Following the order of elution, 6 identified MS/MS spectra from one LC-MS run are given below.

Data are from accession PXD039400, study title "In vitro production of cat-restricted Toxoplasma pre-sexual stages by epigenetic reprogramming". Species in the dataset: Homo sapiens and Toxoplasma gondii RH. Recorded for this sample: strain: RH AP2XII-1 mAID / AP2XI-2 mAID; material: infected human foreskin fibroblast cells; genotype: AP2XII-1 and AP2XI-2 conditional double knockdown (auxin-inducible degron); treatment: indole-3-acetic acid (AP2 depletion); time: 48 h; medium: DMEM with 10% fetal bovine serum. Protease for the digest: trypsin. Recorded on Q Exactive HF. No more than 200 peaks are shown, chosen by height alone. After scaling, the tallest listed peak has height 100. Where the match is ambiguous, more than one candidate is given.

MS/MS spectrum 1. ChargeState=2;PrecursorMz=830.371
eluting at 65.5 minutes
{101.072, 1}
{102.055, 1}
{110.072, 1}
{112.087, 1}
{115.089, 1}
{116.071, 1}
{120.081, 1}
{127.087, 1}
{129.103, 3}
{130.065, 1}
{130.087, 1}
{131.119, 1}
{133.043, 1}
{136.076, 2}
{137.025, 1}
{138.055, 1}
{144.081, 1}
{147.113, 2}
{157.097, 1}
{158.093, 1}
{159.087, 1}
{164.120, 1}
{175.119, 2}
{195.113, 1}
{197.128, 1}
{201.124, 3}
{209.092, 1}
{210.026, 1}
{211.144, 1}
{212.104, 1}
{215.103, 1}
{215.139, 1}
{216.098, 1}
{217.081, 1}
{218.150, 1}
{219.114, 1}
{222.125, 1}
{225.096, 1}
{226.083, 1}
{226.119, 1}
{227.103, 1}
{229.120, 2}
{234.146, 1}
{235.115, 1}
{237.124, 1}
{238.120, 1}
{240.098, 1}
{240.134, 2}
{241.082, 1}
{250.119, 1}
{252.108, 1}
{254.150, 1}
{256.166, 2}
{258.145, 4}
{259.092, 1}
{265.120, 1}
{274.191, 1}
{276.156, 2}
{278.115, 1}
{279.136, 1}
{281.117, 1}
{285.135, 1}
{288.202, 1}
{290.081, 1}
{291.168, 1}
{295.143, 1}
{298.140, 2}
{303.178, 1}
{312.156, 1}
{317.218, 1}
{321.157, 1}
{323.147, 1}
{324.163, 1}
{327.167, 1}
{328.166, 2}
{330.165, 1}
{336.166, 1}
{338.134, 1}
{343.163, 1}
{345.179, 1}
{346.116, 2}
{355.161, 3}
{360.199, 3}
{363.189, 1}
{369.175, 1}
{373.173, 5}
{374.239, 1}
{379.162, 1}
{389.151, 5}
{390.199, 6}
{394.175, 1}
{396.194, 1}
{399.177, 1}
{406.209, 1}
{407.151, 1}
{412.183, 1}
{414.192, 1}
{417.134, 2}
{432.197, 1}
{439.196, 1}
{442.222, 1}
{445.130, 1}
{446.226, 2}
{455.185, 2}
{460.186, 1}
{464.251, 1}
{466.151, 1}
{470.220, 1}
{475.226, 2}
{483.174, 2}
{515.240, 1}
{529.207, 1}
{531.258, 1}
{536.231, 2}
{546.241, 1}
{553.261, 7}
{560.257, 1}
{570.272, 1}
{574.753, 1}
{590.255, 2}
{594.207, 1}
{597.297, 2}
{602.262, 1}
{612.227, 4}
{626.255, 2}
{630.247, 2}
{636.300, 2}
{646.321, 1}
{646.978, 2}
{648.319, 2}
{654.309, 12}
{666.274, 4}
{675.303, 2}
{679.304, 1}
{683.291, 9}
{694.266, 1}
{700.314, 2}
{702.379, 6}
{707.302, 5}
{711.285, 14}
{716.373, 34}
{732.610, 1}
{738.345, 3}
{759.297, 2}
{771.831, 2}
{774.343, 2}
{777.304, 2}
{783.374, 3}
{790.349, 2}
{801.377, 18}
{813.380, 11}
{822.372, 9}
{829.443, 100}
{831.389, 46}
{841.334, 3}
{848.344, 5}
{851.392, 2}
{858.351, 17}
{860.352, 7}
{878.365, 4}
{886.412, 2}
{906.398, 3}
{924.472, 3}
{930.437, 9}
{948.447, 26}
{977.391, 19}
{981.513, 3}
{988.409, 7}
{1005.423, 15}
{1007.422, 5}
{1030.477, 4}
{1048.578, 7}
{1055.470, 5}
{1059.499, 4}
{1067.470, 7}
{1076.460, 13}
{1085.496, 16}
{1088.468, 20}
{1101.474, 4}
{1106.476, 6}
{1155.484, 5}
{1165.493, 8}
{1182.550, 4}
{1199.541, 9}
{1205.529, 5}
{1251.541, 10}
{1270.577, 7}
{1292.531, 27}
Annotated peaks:
- y1, 147.113
- y2, 276.156
- y3, 390.199
- y4, 553.261
- y5, 654.309
- y6, 801.377
- y7, 948.447
- y8, 1085.496
- y9, 1199.541
- y10, 1270.577
- b2, 229.120
- b3, 389.151
- b4, 460.186
- b6, 711.285
- b7, 858.351
- b8, 1005.423
- b9, 1106.476
- y1-H2O, 129.103
- y1-NH3, 130.087
- y2-H2O, 258.145
- y3-NH3, 373.173
- y4-NH3, 536.231
- y5-H2O, 636.300
- y6-H2O, 783.374
- y7-H2O, 930.437
- y11-NH3(2+), 707.302
- y12-NH3(2+), 771.831
- b6-NH3, 694.266
- b7-NH3, 841.334
- b8-NH3, 988.409
- b9-H2O, 1088.468
- b10-H2O, 1251.541
- b10-H2O(2+), 626.255
- b11-H2O(2+), 683.291
- a2, 201.124
- int TY-CO, 237.124
- int YN-CO, 250.119
- int NH, 252.108
- int TY, 265.120
- int YN, 278.115
- int HF, 285.135
- int EC(cam), 290.081
- int FF, 295.143
- int ANH, 323.147
- int C(cam)AN, 346.116
- int TYN, 379.162
- int FFT, 396.194
- int NHF, 399.177
- int C(cam)ANH, 483.174
- immonium E, 102.055
- immonium H, 110.072
- immonium F, 120.081
- immonium C(cam), 133.043
- immonium Y, 136.076
Call: VEC(cam)ANHFFTYNEK via the M+1 peak (0.99)
Monoisotopic mass: 1657.7195 Da
Protein match: Proteasome subunit alpha type (BN1205_002250, B9PR77)
Residues: 94-106

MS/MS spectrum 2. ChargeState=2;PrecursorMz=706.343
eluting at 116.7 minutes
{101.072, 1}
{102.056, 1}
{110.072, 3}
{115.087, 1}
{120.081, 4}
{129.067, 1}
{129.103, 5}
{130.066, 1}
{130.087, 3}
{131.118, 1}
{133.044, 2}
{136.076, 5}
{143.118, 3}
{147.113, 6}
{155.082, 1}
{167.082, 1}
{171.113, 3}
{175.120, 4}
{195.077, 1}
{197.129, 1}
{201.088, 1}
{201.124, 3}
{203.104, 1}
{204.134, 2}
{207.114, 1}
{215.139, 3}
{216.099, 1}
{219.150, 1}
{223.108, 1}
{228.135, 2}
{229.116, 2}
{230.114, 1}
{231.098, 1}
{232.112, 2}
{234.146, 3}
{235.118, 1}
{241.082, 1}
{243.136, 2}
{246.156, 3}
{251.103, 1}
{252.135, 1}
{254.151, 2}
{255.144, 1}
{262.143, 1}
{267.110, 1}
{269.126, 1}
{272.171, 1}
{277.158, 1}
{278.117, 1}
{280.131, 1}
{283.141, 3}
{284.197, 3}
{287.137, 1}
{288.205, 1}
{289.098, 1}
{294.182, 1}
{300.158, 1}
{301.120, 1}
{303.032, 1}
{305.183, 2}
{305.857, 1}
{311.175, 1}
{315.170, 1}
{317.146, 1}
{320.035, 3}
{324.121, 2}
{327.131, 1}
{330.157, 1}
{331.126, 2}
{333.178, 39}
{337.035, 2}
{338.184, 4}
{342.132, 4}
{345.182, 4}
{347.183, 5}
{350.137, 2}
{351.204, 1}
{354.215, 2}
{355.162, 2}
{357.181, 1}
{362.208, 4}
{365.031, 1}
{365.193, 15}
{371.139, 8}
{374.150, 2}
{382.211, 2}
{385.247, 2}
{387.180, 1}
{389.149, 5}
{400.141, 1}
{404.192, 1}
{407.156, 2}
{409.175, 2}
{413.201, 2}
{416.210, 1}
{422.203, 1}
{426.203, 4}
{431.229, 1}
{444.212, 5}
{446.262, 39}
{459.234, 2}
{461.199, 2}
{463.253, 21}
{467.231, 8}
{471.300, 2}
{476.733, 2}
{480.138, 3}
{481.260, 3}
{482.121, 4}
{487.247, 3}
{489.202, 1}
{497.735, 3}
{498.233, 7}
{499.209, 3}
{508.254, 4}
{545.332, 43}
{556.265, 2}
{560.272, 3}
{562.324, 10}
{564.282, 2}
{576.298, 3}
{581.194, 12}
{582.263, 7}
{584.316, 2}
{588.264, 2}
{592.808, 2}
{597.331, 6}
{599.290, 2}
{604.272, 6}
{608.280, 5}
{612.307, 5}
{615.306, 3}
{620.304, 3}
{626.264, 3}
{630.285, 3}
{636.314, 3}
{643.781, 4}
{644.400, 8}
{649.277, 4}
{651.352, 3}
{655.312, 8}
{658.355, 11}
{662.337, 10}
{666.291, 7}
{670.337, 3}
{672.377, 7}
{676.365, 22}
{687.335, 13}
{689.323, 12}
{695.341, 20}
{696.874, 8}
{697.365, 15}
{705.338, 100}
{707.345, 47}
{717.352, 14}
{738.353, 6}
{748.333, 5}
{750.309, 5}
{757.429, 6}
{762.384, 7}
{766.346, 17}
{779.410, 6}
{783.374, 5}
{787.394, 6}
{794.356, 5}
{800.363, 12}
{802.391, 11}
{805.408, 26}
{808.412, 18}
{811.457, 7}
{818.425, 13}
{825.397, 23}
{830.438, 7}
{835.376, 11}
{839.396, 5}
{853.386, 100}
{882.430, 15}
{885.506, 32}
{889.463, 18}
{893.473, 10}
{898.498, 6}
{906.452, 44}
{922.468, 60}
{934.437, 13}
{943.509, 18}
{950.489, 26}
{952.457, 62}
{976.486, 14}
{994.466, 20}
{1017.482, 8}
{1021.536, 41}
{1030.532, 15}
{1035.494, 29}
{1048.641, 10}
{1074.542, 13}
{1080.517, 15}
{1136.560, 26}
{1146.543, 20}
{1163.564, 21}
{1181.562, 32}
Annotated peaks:
- y1, 175.120
- y2, 338.184
- y3, 467.231
- y4, 582.263
- y5, 695.341
- y6, 808.412
- y7, 922.468
- y8, 1021.536
- y9, 1181.562
- b2, 229.116
- b3, 389.149
- y9-H2O, 1163.564
- b3-H2O, 371.139
- a1, 102.056
- a2, 201.124
- immonium C(cam), 133.044
- immonium Y, 136.076
Call: EVC(cam)VNLIDEYR via the M+2 peak (0.99)
Monoisotopic mass: 1408.6657 Da
Protein match: Tubulin gamma chain (BN1205_067890, A0A125YV55)
Residues: 431-441

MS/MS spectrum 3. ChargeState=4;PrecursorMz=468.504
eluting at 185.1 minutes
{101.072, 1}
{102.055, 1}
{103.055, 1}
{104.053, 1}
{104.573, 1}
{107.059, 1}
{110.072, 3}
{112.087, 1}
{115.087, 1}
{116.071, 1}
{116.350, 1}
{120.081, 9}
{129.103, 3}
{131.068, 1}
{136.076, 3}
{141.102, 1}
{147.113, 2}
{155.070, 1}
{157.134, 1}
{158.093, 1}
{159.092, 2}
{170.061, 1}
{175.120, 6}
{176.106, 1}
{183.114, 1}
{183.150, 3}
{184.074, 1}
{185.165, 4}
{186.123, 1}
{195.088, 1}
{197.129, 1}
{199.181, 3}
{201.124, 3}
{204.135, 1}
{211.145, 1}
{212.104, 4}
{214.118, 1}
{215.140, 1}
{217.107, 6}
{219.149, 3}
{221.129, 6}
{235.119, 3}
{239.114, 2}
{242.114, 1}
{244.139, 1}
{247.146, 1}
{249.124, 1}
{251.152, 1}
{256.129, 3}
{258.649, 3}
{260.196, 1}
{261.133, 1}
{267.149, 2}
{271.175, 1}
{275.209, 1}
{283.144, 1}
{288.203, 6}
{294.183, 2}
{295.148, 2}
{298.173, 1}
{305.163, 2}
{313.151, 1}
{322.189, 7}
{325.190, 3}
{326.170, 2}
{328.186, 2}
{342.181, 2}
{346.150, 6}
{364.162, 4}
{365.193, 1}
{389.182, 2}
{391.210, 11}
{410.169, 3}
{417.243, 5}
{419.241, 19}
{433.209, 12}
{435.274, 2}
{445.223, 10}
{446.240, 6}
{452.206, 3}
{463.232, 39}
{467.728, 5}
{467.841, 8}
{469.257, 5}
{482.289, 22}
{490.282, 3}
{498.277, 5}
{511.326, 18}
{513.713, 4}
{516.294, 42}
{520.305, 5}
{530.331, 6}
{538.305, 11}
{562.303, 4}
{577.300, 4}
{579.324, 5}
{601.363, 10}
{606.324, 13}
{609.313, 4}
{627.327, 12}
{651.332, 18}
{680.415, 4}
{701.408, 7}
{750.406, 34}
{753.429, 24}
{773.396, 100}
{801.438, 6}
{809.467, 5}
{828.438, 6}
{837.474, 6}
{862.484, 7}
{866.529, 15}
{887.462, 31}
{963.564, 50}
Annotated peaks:
- y1, 175.120
- y2, 288.203
- y5, 651.332
- y5(2+), 326.170
- y6, 750.406
- y7, 887.462
- y10(2+), 606.324
- b2, 235.119
- b3, 364.162
- b4, 463.232
- y1-NH3, 158.093
- y2-NH3, 271.175
- y3-H2O(2+), 186.123
- b2-H2O, 217.107
- b3-H2O, 346.150
- b4-H2O, 445.223
- int PVP, 294.183
- int PNL, 325.190
- int NLH, 365.193
- immonium E, 102.055
- immonium M, 104.053
- immonium H, 110.072
- immonium R-NH3, 112.087
Call: HPEVPVPNLHVMMTLR via the M+1 peak (0.98)
Monoisotopic mass: 1868.9753 Da
Protein match: Ribosomal protein RPS10 (BN1205_055450, B9PX63)
Residues: 40-55

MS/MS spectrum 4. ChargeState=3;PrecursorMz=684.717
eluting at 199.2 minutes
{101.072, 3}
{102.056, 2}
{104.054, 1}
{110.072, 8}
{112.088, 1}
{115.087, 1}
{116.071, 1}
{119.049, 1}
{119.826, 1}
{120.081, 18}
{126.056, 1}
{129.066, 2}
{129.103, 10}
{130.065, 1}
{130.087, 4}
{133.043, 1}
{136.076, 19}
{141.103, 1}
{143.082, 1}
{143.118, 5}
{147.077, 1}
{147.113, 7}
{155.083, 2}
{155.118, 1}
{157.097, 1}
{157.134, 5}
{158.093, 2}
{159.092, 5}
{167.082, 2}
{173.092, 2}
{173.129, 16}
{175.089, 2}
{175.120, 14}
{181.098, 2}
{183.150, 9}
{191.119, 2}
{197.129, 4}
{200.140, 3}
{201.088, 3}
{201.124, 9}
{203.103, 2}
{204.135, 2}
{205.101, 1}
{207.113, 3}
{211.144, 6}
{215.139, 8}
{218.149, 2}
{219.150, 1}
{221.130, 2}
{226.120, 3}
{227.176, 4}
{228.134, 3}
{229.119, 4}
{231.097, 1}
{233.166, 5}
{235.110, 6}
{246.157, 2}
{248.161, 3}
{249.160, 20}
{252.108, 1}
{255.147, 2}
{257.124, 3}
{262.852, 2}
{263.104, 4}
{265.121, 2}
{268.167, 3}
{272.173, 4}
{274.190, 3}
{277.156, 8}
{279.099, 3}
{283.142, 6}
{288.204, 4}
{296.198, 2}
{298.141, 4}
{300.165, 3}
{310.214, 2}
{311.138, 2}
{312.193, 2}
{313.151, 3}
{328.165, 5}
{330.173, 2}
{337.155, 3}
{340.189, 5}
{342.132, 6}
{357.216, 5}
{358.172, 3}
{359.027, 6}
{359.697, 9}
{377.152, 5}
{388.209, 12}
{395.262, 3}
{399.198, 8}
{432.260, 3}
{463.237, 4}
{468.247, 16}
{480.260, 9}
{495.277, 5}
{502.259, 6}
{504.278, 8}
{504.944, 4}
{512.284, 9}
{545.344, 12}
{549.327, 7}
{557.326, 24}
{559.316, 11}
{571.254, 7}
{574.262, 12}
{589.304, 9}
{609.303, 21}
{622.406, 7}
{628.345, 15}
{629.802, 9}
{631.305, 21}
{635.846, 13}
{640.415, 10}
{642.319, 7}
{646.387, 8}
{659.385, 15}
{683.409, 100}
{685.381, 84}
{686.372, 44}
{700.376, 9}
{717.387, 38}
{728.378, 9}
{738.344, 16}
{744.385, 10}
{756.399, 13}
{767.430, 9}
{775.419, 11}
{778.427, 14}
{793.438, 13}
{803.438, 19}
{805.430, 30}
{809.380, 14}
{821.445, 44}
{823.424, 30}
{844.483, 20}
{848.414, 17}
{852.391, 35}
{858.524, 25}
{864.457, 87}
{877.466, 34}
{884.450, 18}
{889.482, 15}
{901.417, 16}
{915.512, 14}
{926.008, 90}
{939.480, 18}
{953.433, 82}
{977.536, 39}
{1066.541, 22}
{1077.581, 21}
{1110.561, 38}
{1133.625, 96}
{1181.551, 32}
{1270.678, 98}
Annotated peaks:
- y1, 175.120
- y4, 545.344
- y6, 717.387
- y7, 864.457
- y8, 977.536
- y10, 1133.625
- y11, 1270.678
- y11(2+), 635.846
- y15(2+), 877.466
- y16(2+), 926.008
- b2, 201.124
- y1-NH3, 158.093
- y3-NH3(2+), 200.140
- y6-NH3, 700.376
- y8-H2O(2+), 480.260
- a2, 173.129
- int VPL, 310.214
- int PLEQ, 468.247
- immonium Q, 101.072
- immonium E, 102.056
- immonium H, 110.072
- immonium R-NH3, 112.088
- immonium F, 120.081
Call: TVPLEQIHGVLFGDELKR via the M+1 peak (0.99)
Monoisotopic mass: 2050.1211 Da
Protein match: IMC subcompartment protein ISP4 (BN1205_043810, A0A125YNG9)
Residues: 105-122

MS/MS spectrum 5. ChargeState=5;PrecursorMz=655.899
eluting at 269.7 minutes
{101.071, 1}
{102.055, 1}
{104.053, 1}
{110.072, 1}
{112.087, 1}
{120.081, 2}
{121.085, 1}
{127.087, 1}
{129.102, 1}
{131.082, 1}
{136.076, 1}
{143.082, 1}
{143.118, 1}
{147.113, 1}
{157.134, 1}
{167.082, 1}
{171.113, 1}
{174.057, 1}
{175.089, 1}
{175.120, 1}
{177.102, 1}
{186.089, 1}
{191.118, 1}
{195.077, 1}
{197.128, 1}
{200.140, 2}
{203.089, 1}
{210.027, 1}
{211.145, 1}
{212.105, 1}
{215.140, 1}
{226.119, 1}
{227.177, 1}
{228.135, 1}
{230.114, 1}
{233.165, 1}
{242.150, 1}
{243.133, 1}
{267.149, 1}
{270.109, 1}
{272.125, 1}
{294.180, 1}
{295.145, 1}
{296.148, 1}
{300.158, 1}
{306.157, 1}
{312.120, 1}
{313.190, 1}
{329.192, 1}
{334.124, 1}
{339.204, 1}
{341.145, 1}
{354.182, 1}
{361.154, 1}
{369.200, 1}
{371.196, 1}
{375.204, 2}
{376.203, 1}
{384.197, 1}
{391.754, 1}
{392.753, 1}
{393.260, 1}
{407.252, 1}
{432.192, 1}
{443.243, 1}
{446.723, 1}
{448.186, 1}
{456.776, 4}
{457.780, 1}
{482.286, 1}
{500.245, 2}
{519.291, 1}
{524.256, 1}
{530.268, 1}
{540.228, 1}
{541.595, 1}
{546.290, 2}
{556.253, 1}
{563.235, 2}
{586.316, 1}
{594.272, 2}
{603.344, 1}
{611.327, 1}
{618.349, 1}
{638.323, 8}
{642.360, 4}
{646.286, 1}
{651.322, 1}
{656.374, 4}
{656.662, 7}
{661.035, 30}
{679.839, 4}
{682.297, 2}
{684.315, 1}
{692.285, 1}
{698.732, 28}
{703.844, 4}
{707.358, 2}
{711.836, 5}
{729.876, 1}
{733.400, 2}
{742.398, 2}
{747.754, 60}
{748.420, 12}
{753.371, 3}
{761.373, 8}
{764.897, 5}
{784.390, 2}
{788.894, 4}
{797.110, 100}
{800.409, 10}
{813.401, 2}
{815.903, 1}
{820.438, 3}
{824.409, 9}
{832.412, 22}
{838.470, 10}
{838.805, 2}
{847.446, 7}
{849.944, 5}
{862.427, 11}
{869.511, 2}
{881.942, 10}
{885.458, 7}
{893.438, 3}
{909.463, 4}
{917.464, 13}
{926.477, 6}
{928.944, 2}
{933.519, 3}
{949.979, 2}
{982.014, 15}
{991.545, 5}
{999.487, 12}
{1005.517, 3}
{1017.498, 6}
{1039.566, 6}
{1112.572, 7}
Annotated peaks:
- y1, 175.120
- y3, 369.200
- y4, 482.286
- y5, 611.327
- y7, 862.427
- y8, 999.487
- y8(2+), 500.245
- y9, 1112.572
- y10(2+), 638.323
- y11(2+), 711.836
- y12(2+), 761.373
- y14(2+), 832.412
- y15(2+), 881.942
- y16(2+), 917.464
- y18(2+), 1017.498
- b2, 230.114
- b3, 361.154
- b4, 432.192
- b5, 563.235
- y11-CH4SO(2+), 679.839
- y14-CH4SO(2+), 800.409
- y15-CH4SO(2+), 849.944
- y16-CH4SO(2+), 885.458
- b2-H2O, 212.105
- int AVA, 242.150
- int AEA, 272.125
- int EAV, 300.158
- int AVAA, 313.190
- int MAM, 334.124
- immonium Q, 101.071
- immonium E, 102.055
- immonium M, 104.053
- immonium H, 110.072
- immonium R-NH3, 112.087
- immonium Y, 136.076
Call: TQMAMMEMGTEAEAVAAVM(ox)YLHNHELHGR via the M+1 peak (0.95)
Monoisotopic mass: 3273.4498 Da
Protein match: Polypyrimidine track-binding protein, putative (BN1205_084070, B9PTG9)
Residues: 407-435

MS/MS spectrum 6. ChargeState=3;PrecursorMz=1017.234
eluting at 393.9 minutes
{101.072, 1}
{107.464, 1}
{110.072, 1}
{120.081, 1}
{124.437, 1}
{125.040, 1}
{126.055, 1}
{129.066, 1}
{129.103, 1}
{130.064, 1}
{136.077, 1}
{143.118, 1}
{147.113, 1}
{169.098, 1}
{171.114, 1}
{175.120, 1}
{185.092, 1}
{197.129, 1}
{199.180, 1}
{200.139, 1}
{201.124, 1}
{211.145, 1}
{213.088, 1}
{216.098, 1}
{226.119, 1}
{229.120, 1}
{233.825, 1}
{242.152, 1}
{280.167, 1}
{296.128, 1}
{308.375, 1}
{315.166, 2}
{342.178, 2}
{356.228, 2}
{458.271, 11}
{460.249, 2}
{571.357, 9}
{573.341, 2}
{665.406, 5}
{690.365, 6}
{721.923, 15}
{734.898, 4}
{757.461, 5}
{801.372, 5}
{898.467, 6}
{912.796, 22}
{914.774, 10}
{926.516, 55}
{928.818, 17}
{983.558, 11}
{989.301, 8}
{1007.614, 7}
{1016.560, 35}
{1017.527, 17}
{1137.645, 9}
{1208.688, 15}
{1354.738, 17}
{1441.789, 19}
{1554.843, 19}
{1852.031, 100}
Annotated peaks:
- y1, 175.120
- y4, 460.249
- y5, 573.341
- y7, 757.461
- y9, 1007.614
- y12, 1354.738
- y13, 1441.789
- y14, 1554.843
- y17, 1852.031
- y17(2+), 926.516
- b2, 171.114
- a2, 143.118
- int PS, 185.092
- int SL, 201.124
- int LP, 211.145
- int SQ, 216.098
- int SQV, 315.166
- immonium Q, 101.072
- immonium H, 110.072
- immonium F, 120.081
Call: AVLGGGVSESQVLPSLLSFAEHLALLSPTR via the M+1 peak (0.90)
Monoisotopic mass: 3047.6655 Da